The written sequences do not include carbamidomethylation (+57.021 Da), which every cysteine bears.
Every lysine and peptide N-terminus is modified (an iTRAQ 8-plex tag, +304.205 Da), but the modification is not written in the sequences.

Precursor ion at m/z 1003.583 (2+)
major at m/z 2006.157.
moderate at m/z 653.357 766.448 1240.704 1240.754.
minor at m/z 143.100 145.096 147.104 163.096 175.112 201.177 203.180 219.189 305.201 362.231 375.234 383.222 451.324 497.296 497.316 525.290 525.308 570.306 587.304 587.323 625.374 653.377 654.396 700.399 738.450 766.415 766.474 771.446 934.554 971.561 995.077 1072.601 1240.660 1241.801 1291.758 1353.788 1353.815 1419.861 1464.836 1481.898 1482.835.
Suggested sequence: GYQLPATVTALPDVTR (confidence 99%)
PTMs: only the fixed ones | Formula: C83[13C]7H148N23[15N]O27 | Calculated monoisotopic mass: 2005.1151 Da | Intensity explained: 28% | Bond coverage: 10 of 15 | Order taken from the database: P5-A6, V8-T9, P12-D13, V14-R16
Peaks accounted for:
362.231	b1
375.234	y3
497.296	a2
525.290	b2
587.323	y5
625.374	a3
653.357	b3
700.399	y6
738.450	a4
766.448	b4
771.446	y7
971.561	y9
1072.601	y10
1240.704	y12
1353.788	y13
1464.836	y14-NH3

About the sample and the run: Material from Arachis hypogaea was analysed. Sample conditions: run type: fraction series; material: shell; extract: high-pH reversed-phase peptide fraction; itraq channels: mixed treatment conditions. Digestion of the proteins employed trypsin. Tandem mass spectra were obtained on TripleTOF 5600.